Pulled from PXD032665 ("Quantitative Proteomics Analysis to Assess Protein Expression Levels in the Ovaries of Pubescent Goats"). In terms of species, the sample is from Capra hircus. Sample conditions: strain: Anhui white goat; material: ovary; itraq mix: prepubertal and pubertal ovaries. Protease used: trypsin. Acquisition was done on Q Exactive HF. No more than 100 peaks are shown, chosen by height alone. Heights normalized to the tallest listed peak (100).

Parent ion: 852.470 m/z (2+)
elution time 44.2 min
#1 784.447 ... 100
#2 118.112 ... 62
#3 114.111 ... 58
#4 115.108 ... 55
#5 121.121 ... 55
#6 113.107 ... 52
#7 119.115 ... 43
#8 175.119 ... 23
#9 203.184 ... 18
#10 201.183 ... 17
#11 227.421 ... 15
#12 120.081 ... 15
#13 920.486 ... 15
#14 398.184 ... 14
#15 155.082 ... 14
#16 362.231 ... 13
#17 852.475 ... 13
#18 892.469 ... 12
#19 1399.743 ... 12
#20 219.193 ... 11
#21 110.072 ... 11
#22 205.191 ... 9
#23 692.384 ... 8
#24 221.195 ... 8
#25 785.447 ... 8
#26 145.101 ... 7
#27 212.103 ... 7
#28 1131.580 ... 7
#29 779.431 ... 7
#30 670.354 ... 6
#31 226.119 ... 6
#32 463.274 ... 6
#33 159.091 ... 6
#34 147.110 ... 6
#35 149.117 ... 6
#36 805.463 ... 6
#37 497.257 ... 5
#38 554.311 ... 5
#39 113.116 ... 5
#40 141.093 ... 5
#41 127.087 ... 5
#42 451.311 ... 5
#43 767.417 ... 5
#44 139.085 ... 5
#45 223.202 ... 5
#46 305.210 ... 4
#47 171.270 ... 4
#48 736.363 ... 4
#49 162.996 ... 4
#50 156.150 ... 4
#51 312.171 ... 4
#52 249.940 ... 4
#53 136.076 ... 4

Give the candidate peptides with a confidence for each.
[iTRAQ8plex]-GTTQIDPNWVIR, probability 0.99

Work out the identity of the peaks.
reporter (113.107), reporter (113.116), reporter (114.111), reporter (115.108), reporter (118.112), reporter (119.115), reporter (121.121), imm W (159.091), y1 (175.119), whole tag (305.210), b1 (362.231), b2 (463.274), y5-NH3 (670.354), b4 (692.384), y6-NH3 (767.417), y6 (784.447), y6 isotope (785.447), b5 (805.463), b6 (920.486), b8 (1131.580)

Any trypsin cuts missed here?
There are none.

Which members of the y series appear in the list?
y1 and y6.